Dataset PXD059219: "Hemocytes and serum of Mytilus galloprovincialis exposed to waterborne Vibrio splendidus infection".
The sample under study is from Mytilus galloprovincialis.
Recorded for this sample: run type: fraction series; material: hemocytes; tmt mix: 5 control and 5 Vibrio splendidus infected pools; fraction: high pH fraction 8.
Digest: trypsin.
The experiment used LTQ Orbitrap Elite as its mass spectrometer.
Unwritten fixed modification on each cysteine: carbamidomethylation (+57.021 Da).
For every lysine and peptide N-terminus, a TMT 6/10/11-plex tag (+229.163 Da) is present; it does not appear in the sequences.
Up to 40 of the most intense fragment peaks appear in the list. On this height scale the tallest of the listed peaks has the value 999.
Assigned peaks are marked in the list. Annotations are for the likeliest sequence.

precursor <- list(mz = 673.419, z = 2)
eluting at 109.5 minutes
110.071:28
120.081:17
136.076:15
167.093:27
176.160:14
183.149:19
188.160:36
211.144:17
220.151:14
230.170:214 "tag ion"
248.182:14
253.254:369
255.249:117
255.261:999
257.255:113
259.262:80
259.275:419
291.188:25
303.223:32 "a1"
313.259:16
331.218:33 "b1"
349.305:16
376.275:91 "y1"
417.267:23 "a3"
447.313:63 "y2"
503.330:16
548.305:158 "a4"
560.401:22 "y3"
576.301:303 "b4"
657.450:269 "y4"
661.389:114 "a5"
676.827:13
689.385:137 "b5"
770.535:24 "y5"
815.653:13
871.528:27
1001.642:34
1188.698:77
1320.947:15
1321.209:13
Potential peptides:
1. TGGMIPLAK, firm
Elemental formula: C55[13C]8H110N12[15N]2O15S
Calculated mass: 1344.8205 Da
Bonds covered: 6 of 8
Observed mass: 1344.823 Da
Residues the ladder does not order: G2-M4